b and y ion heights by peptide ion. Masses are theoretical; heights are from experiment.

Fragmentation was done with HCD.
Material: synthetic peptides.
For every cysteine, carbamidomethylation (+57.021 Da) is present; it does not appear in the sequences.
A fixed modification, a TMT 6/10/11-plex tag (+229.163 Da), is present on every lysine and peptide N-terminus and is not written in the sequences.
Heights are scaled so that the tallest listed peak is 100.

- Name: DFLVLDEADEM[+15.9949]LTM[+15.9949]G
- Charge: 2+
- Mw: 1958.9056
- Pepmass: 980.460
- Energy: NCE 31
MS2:
223.07(46) "y2"
324.12(56) "y3"
345.20(13) "b1"
437.21(9) "y4"
492.27(19) "b2"
584.24(5) "y5"
605.35(47) "b3"
704.42(100) "b4"
817.50(68) "b5"
932.53(63) "b6"
1061.57(50) "b7"
1132.61(44) "b8"
1247.64(49) "b9"
1376.68(38) "b10"
1523.71(15) "b11"
1636.80(7) "b12"

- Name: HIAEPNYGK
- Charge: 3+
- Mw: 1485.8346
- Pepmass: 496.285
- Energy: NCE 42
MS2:
240.66(8) "b2++"
276.18(9) "b3++"
340.70(3) "b4++"
367.23(100) "b1"
376.28(28) "y1"
389.23(4) "b5++"
433.30(61) "y2"
480.31(38) "b2"
551.35(27) "b3"
596.36(24) "y3"
680.39(21) "b4"
710.40(13) "y4"
807.46(5) "y5"

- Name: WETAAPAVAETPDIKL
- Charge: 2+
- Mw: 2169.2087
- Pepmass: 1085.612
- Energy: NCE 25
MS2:
416.25(9) "b1"
489.36(13) "y2"
545.29(16) "b2"
602.44(35) "y3"
646.34(11) "b3"
691.91(2) "y11++"
717.38(30) "b4"
788.41(100) "b5"
814.52(26) "y5"
885.47(2) "b6"
915.57(12) "y6"
956.50(7) "b7"
1020.06(29) "b15++"
1044.61(8) "y7"
1055.57(16) "b8"
1115.65(19) "y8"
1126.61(6) "b9"
1214.72(4) "y9"
1255.65(7) "b10"
1285.76(1) "y10"
1356.70(8) "b11"
1382.81(46) "y11"
1453.85(10) "y12"
1524.88(4) "y13"
1568.78(8) "b13"
1625.93(4) "y14"

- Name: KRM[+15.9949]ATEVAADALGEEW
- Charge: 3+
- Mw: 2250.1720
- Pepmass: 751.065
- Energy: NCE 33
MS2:
205.10(43) "y1"
334.14(9) "y2"
372.27(1) "b2++"
520.20(2) "y4"
587.43(2) "b1"
596.35(9) "b6++"
633.29(1) "y5"
645.88(8) "b7++"
681.40(13) "b8++"
716.92(9) "b9++"
774.43(100) "b10++"
809.95(84) "b11++"
866.49(21) "b12++"
895.01(22) "b13++"
959.53(18) "b14++"
1024.05(10) "b15++"

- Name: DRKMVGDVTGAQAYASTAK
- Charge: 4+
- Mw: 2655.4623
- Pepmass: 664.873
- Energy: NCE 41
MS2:
274.68(5) "y3++"
345.20(8) "b1"
376.28(100) "y1"
420.91(46) "b7+++"
447.31(75) "y2"
487.61(7) "b9+++"
506.62(38) "b10+++"
530.30(29) "b11+++"
548.36(39) "y3"
572.99(41) "b12+++"
630.86(81) "b7++"
635.39(62) "y4"
680.39(16) "b8++"
706.43(38) "y5"
730.92(13) "b9++"
759.43(78) "b10++"
794.95(68) "b11++"
858.98(66) "b12++"
869.49(10) "y6"
894.50(15) "b13++"
1260.71(5) "b7"